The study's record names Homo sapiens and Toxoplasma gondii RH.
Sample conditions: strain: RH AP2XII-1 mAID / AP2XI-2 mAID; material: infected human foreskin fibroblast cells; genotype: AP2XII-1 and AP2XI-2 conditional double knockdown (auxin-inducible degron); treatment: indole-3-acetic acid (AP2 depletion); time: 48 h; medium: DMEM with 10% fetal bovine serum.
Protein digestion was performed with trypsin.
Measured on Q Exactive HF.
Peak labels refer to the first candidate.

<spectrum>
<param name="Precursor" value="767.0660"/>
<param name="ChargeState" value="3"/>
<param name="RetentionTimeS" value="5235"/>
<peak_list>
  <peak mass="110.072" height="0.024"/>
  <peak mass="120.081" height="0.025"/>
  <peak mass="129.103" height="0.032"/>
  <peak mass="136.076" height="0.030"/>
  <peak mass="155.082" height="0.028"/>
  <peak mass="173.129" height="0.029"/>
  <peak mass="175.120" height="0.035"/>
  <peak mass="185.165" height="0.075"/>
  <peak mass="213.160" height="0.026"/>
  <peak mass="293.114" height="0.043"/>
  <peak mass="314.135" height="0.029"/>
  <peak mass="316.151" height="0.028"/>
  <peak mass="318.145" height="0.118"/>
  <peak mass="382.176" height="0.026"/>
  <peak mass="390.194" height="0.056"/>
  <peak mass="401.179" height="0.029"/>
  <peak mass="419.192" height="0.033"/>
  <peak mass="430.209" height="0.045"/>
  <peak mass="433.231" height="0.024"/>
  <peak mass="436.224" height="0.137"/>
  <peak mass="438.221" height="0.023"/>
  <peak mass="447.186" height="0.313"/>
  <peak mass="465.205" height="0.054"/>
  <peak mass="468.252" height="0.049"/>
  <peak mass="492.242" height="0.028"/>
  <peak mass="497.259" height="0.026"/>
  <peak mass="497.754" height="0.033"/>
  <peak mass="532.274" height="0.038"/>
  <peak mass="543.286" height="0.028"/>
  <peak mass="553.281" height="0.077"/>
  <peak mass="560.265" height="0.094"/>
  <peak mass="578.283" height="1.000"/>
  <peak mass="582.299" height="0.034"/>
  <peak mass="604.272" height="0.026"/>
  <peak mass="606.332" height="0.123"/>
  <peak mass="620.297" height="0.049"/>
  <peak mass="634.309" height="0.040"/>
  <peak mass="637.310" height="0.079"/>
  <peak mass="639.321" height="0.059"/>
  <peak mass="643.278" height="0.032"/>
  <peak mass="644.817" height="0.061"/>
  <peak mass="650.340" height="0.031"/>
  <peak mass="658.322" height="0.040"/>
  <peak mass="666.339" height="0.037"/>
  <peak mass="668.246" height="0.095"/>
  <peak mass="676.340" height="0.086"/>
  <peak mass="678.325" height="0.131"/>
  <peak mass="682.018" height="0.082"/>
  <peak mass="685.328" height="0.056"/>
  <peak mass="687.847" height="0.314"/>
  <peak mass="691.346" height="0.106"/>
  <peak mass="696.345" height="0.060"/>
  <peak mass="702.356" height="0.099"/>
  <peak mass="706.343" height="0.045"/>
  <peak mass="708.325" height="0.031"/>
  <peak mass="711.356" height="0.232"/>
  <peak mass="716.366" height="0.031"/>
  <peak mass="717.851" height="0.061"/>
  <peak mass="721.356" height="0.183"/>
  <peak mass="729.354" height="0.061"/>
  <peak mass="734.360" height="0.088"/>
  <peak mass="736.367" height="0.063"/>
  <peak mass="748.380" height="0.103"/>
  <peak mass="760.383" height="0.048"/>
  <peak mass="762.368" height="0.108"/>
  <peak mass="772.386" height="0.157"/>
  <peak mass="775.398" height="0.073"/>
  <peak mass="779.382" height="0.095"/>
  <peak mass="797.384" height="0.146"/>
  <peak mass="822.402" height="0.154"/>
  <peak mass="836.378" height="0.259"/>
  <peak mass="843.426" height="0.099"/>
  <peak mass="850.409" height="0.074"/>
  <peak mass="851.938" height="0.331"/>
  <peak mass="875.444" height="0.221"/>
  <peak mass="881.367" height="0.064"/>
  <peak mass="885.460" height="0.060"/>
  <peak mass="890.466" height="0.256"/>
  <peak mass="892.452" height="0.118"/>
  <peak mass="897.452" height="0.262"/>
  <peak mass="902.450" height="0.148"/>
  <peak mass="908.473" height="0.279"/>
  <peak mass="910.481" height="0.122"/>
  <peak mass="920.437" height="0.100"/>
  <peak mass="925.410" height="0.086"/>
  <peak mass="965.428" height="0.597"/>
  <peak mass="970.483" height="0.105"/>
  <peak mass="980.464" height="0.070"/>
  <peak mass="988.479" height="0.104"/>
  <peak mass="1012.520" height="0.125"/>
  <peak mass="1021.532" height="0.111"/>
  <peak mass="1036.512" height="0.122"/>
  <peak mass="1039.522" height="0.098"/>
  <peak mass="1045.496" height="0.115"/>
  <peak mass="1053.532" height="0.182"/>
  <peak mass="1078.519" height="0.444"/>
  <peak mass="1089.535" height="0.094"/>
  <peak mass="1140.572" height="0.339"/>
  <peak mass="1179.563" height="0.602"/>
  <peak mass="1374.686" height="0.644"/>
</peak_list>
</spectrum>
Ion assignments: 175.120 [y1+]; 553.281 [y5+]; 897.452 [y9+]; 1053.532 [y11+]; 1140.572 [y12+]; 639.321 [y13++]; 1374.686 [y14+]; 687.847 [y14++]; 851.938 [y18++]; 908.473 [y19++]; 1021.532 [y21++]; 902.450 [b20++]; 382.176 [y3-NH3+]; 736.367 [y7-NH3+]; 1036.512 [y11-NH3+]; 843.426 [y18-NH3++]; 1012.520 [y21-H2O++]; 314.135 [internal SPE]; 110.072 [immonium H]
Peptide call: GISPELGTGLPHSGVGSSIGPHSR
Match confidence: strong, 90%
Modifications: none
Molecular formula: C98H159N31O33
Bonds covered: 11 of 23
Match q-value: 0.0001
Observed mass: 2298.176 Da
Residues the ladder does not order: G1-S3, P4-E5, G7-L10, G14-V15, G16-I19, P21-S23
Likely co-fragmented peptide: IVPNKQNNTLTIEDDGIGMTK (3+), giving 213.160 [b2+]; 436.224 [y4+]; 721.356 [y7+]; 836.378 [y8+]; 965.428 [y9+]